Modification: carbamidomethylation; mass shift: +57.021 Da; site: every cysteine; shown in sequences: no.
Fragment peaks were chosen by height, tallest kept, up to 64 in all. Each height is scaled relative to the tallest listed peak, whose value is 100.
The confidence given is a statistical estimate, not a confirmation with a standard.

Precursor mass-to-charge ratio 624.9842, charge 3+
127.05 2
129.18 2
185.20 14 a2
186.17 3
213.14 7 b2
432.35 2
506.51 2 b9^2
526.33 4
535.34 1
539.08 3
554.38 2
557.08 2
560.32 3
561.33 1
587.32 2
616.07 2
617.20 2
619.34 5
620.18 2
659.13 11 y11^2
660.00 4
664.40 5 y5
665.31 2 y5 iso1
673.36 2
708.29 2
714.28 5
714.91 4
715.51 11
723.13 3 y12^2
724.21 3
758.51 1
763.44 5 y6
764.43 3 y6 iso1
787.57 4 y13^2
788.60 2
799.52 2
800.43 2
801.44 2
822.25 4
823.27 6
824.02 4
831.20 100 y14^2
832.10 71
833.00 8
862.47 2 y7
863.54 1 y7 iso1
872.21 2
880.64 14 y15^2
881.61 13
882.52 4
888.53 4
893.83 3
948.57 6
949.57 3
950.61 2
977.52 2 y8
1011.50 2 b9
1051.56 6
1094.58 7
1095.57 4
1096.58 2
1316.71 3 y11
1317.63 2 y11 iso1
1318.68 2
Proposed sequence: LVSEQPNKDVVEQMEK
Chance of being right: 99%
Modifications: none; Molecular formula: C79H133N21O29S; Calculated monoisotopic mass: 1871.9299 Da; Bonds covered: 9 of 15; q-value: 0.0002; Protein: Kinectin (KTN1, Q86UP2); Location: 720-735; Species: Homo sapiens; Termini: one end was not made by the enzyme

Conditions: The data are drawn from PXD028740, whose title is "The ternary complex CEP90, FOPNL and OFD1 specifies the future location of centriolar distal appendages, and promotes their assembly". Derived from Homo sapiens. Conditions of this sample: strain: HEK293 Flp-In T-REx; material: centrosome-nucleus complexes; extract: streptavidin pull-down (BioID). Proteins were proteolysed with trypsin. Note that the data were acquired on Orbitrap Fusion with CID fragmentation. Fragments were measured at unit resolution, so match them within 0.5 m/z.